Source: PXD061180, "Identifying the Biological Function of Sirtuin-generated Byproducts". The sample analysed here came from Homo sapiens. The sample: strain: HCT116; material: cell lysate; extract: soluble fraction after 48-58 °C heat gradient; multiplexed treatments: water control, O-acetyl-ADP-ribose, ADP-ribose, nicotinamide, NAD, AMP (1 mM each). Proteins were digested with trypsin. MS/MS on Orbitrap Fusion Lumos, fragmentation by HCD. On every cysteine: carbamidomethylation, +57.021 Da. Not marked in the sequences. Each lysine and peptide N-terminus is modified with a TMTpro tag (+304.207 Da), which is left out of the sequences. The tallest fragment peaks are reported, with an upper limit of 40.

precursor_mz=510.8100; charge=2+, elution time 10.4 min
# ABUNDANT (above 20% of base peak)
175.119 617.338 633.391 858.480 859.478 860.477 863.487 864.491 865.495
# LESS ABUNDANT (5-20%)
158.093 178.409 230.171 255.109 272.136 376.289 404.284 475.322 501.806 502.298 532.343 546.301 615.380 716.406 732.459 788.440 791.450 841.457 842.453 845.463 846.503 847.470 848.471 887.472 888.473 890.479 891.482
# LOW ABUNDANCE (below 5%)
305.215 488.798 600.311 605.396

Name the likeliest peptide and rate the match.
VAGTVNR
Est. probability: 99%

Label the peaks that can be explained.
175.119 (y1 +R); 546.301 (y5); 617.338 (y6 +A); 404.284 (b1 +V); 475.322 (b2 +A); 532.343 (b3 +G); 633.391 (b4 +T); 732.459 (b5 +V); 846.503 (b6 +N); 158.093 (y1-NH3); 272.136 (y2-NH3); 600.311 (y6-NH3); 615.380 (b4-H2O); 376.289 (a1); 605.396 (a4); 501.806 (parent-H2O++); 502.298 (parent-NH3++); 305.215 (intact tag)

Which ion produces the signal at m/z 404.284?
The peak at m/z 404.284 is the ion b1, which here means the first residue (V), charge 1+.

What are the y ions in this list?
y1, y5 and y6.

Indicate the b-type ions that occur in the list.
b1, b2, b3, b4, b5 and b6.

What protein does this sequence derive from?
Eukaryotic translation initiation factor 6 (EIF6, P56537), residues 182 to 188.